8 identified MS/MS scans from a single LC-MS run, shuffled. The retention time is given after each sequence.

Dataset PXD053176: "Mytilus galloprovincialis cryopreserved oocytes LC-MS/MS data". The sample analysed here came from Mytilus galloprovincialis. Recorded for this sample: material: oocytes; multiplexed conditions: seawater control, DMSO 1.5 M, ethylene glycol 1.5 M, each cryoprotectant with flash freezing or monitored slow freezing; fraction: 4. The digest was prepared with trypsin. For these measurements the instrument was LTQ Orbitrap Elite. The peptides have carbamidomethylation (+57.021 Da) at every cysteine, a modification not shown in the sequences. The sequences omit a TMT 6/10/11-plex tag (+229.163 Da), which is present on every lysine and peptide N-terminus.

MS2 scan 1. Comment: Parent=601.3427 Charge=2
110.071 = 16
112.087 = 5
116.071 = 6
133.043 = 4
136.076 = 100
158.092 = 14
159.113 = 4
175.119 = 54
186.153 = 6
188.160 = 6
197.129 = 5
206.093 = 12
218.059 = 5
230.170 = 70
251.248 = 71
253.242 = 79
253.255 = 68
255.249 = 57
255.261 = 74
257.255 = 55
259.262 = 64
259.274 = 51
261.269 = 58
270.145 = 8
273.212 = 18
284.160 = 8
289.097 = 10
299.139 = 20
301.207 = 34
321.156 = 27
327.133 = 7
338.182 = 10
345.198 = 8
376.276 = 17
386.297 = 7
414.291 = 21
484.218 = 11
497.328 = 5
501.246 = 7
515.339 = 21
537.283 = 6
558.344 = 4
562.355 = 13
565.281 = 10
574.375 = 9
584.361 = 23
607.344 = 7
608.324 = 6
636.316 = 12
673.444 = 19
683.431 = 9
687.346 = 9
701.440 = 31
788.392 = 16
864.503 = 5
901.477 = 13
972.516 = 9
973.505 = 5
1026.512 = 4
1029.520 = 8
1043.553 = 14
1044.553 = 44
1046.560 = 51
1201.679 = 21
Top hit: AITSVYYR
Confidence: 0.99
Interpreted peaks: 136.076 Imm-Y, 230.170 cleaved tag, 175.119 y1, 301.207 b1, 701.440 b5, 321.156 y2-NH3, 584.361 b4-H2O, 515.339 b3, 1201.679 prec, 414.291 b2, 673.444 a5, 273.212 a1, 788.392 y6, 158.092 y1-NH3, 901.477 y7, 484.218 y3-NH3, 338.182 y2, 683.431 b5-H2O, 687.346 y5, 501.246 y3, 386.297 a2, 497.328 b3-H2O, 864.503 b6, 112.087 Imm-R-NH3
Recorded at 92.5 min

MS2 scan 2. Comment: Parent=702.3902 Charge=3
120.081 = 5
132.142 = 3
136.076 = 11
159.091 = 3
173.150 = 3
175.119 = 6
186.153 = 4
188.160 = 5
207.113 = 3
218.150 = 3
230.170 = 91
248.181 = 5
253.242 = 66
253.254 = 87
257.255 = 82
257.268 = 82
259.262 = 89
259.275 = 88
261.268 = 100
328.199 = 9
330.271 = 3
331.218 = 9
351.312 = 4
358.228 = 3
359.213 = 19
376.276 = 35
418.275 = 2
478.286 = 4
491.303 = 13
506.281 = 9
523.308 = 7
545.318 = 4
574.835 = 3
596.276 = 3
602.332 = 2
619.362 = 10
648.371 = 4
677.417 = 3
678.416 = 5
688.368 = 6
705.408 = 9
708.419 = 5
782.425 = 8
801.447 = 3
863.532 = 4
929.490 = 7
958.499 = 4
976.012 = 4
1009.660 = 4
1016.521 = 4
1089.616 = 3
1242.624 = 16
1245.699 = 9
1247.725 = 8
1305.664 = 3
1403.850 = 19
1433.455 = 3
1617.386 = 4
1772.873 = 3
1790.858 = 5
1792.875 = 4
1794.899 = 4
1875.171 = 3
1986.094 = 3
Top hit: EFKPESFYQDK
Confidence: 0.99
Interpreted peaks: 230.170 cleaved tag, 376.276 y1, 359.213 b1, 1242.624 y8, 491.303 y2, 136.076 Imm-Y, 619.362 y3, 331.218 a1, 506.281 b2, 782.425 y4, 929.490 y5, 120.081 Imm-F, 863.532 b3, 545.318 b5++, 1016.521 y6, 478.286 a2, 602.332 y3-NH3
Recorded at 110.1 min

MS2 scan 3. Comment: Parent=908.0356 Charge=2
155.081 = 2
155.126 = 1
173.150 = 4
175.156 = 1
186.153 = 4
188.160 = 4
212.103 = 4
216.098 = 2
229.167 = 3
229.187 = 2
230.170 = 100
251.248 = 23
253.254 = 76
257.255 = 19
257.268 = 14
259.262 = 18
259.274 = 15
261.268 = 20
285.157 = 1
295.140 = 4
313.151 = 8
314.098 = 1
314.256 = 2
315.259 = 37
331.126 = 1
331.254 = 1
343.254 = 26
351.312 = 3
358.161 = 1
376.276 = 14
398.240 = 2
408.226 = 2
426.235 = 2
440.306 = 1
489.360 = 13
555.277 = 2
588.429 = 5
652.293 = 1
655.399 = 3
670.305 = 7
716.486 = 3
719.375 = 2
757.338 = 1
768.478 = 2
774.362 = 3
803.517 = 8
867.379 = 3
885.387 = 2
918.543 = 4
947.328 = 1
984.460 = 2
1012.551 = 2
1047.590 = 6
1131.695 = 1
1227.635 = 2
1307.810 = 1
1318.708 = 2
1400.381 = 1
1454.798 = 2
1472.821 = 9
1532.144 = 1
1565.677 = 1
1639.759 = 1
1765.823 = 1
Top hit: IPGGTIEDSQVLK
Confidence: 0.99
Interpreted peaks: 230.170 cleaved tag, 315.259 a1, 343.254 b1, 376.276 y1, 489.360 y2, 1472.821 y12, 313.151 int. PGGT, 803.517 y5, 1047.590 y7, 588.429 y3, 918.543 y6, 212.103 int. PGG, 655.399 b5, 716.486 y4, 1227.635 b10, 555.277 int. PGGTIE, 216.098 int. GGT, 1454.798 y12-H2O, 1012.551 b8, 426.235 int. PGGTI, 768.478 b6, 331.126 int. DSQ, 358.161 int. IED, 440.306 b2
Recorded at 122.1 min

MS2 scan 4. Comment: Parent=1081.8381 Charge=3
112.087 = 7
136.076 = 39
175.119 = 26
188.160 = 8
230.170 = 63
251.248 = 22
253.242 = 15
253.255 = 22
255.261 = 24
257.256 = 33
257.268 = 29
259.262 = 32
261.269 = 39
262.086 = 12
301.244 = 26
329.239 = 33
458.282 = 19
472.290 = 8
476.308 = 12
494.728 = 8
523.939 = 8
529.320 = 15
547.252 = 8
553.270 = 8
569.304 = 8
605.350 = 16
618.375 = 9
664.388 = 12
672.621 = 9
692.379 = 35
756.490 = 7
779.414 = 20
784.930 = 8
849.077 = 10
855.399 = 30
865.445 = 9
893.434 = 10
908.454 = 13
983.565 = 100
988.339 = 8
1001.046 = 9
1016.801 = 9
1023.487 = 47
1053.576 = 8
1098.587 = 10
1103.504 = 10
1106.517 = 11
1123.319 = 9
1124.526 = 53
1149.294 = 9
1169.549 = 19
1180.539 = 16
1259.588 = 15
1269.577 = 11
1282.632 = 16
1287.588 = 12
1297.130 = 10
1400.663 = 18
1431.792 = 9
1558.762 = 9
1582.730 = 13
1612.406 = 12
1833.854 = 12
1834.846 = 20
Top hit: LDAYSEDTYINM(ox)GDQLNSISTNSYQR
Confidence: 0.99
Interpreted peaks: 230.170 cleaved tag, 1124.526 b8, 1023.487 b7, 136.076 Imm-Y, 692.379 b4, 855.399 y7, 175.119 y1, 779.414 b5, 458.282 b2, 1169.549 y10, 1400.663 b10, 1282.632 y11, 529.320 b3, 1259.588 a9, 908.454 b6, 1582.730 y14, 1287.588 b9, 664.388 a4, 1269.577 b9-H2O, 1106.517 b8-H2O, 553.270 y4, 112.087 Imm-R-NH3
Recorded at 139.6 min

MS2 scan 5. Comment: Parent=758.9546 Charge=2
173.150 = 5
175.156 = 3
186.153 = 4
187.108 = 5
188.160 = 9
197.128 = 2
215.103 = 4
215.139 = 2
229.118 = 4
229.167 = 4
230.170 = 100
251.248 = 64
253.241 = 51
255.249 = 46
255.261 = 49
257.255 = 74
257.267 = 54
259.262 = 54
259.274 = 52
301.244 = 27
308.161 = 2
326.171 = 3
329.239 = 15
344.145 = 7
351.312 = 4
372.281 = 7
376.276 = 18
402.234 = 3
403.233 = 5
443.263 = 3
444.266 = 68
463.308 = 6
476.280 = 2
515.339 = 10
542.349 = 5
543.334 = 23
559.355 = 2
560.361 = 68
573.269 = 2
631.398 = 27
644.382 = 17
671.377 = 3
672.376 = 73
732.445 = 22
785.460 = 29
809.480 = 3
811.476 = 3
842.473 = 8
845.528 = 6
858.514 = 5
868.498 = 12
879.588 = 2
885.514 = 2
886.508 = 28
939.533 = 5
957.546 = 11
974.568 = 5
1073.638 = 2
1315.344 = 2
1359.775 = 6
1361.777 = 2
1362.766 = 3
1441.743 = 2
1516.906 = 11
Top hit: VDVEITAPSK
Confidence: 0.99
Interpreted peaks: 230.170 cleaved tag, 672.376 b4, 560.361 y3, 444.266 b2, 785.460 b5, 886.508 b6, 631.398 y4, 301.244 a1, 543.334 b3, 732.445 y5, 376.276 y1, 644.382 a4, 329.239 b1, 868.498 b6-H2O, 1516.906 prec, 957.546 b7, 515.339 a3, 344.145 int. DVE, 463.308 y2, 845.528 y6, 939.533 b7-H2O, 858.514 a6, 542.349 y3-H2O, 974.568 y7, 1073.638 y8
Recorded at 110.9 min

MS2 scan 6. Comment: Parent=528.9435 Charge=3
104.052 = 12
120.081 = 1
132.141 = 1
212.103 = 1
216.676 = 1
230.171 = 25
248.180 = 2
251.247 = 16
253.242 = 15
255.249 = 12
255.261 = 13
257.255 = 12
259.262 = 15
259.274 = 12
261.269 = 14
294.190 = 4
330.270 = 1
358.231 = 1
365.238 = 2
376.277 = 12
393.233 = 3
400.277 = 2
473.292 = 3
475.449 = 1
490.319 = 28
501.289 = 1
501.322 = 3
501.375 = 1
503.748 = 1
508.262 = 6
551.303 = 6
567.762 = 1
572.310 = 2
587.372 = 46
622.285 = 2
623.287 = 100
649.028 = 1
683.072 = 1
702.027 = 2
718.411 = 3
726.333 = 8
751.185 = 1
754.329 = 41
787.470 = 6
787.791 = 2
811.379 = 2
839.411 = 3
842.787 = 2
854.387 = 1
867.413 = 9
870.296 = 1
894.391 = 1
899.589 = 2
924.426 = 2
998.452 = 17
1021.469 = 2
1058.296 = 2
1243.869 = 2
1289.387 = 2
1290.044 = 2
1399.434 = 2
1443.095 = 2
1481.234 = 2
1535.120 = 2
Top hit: YDDMIMPNK
Confidence: 0.99
Interpreted peaks: 623.287 b3, 587.372 y3, 754.329 b4, 490.319 y2, 230.171 cleaved tag, 998.452 b6, 376.277 y1, 104.052 Imm-M, 867.413 b5, 726.333 a4, 508.262 b2, 294.190 y3++, 473.292 y2-NH3, 839.411 a5, 393.233 b1, 718.411 y4, 365.238 a1, 212.103 int. PN
Recorded at 118.1 min

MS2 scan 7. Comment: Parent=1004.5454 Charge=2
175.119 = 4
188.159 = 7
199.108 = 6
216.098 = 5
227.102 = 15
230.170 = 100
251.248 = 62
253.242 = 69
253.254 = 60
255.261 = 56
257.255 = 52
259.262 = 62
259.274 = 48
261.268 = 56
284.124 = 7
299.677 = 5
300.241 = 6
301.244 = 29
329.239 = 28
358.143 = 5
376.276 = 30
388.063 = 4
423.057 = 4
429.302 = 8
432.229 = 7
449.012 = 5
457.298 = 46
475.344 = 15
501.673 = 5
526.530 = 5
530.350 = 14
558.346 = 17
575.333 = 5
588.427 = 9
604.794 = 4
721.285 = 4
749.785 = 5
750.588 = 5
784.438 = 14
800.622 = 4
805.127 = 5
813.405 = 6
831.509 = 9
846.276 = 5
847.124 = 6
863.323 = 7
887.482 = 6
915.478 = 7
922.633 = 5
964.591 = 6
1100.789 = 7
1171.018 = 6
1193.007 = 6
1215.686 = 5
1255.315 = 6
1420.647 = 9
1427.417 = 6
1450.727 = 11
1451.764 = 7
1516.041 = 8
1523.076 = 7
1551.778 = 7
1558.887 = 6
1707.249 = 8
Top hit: VQTPEMFDQDIVK
Confidence: 0.99
Interpreted peaks: 230.170 cleaved tag, 457.298 b2, 376.276 y1, 301.244 a1, 329.239 b1, 558.346 b3, 475.344 y2, 784.438 b5, 530.350 a3, 1450.727 y10, 1420.647 b10, 831.509 y5, 588.427 y3, 429.302 a2, 1551.778 y11, 915.478 b6, 887.482 a6, 358.143 int. PEM
Recorded at 137.7 min

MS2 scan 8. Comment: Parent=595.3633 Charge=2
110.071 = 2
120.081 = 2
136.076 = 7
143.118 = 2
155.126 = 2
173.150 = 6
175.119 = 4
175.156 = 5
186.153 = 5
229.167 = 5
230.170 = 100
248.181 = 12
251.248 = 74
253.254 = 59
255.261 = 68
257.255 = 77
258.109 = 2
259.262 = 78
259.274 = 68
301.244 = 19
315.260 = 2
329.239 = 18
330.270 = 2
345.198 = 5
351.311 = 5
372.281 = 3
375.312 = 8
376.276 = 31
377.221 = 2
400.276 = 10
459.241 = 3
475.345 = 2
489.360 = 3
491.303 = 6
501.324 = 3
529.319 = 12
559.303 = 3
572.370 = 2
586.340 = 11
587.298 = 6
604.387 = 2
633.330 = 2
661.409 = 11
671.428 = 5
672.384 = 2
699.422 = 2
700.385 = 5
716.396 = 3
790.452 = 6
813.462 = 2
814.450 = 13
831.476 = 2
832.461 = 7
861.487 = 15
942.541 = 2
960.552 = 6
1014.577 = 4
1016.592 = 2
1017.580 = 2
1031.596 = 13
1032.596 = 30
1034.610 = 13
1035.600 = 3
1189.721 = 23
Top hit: VAEGIDK
Confidence: 0.99
Interpreted peaks: 230.170 cleaved tag, 376.276 y1, 1189.721 prec, 301.244 a1, 329.239 b1, 861.487 y6, 814.450 b6, 529.319 b3, 661.409 y4, 586.340 b4, 400.276 b2, 491.303 y2, 790.452 y5, 671.428 a5, 501.324 a3, 372.281 a2, 699.422 b5, 604.387 y3
Recorded at 81.7 min